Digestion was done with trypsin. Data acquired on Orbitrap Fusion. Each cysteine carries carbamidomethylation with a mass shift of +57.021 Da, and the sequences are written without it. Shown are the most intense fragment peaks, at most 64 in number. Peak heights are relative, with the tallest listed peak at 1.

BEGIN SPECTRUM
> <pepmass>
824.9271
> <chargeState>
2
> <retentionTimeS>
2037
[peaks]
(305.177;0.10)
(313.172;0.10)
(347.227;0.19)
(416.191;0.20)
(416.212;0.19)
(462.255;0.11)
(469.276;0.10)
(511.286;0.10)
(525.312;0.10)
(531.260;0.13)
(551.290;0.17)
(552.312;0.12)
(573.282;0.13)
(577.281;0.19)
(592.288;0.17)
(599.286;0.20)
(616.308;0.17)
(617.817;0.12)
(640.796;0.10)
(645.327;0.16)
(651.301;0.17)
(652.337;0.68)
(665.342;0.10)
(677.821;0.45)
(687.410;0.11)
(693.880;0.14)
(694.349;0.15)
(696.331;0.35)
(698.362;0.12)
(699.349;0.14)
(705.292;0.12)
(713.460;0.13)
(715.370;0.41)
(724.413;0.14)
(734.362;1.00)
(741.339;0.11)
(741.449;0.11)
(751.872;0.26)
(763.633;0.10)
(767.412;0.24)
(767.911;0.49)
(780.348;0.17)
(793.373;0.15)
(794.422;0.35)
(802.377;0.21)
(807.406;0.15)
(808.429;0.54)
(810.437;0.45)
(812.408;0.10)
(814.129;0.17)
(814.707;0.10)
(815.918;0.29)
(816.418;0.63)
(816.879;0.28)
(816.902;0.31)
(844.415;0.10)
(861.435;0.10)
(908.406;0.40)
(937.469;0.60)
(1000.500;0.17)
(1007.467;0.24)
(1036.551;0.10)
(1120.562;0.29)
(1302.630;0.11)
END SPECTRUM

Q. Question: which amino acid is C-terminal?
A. K, that is, lysine.

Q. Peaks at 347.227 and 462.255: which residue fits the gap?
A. The residue matching the gap of 115.028 is aspartate (D), residue mass 115.027.

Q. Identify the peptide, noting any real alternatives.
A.
1) DSGRPALIVYDDLSK, probability 0.99

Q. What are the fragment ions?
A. [(347.227, "y3"), (416.191, "b4"), (462.255, "y4"), (577.281, "y5"), (699.349, "b13-H2O 2+"), (751.872, "b14 2+"), (767.412, "y14 2+"), (810.437, "b8"), (815.918, "p-H2O 2+"), (816.418, "p-NH3 2+"), (1302.630, "b12")]